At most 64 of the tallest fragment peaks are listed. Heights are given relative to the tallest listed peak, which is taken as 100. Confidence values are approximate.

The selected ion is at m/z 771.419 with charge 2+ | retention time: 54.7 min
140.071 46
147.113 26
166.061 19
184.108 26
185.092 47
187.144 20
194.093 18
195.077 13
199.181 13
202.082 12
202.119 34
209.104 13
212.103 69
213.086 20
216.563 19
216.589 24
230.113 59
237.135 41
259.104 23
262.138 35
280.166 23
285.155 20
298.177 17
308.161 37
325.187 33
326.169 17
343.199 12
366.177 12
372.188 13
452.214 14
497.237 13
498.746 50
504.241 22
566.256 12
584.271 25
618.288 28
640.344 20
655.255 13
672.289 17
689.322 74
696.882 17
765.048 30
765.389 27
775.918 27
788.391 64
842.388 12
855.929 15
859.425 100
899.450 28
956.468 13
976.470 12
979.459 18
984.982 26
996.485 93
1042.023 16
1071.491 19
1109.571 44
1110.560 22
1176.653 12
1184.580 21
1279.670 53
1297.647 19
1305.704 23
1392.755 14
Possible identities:
1. VHEELQNLGLYVK | 90%
Modified residues: none; Matched intensity: 6%; Backbone bonds with an ion: 3 of 12; Protein match: Neutral alpha-glucosidase AB (GANAB, F1N6Y1); Position in protein: 501-513
Fragment annotation: 147.113 -> y1, 1176.653 -> y10, 1305.704 -> y11, 237.135 -> b2, 366.177 -> b3
Probably co-isolated: QTIGNSC[Carbamidomethyl]GTIGLIHAVANNQDK/3 at m/z 771.05, with 230.113 -> b2, 262.138 -> y2, 343.199 -> b3, 504.241 -> y4, 618.288 -> y5, 689.322 -> y6, 788.391 -> y7, 859.425 -> y8, 996.485 -> y9, 1109.571 -> y10, 1279.670 -> y12, 1392.755 -> y13

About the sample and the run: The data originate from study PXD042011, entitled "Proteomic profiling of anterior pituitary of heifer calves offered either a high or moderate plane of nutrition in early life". The analysed material came from Bos taurus. Recorded for this sample: material: anterior pituitary; treatment: high plane of nutrition; time: 21 weeks of age. Digestion protease: trypsin. Instrument: Q Exactive HF; fragmentation: HCD.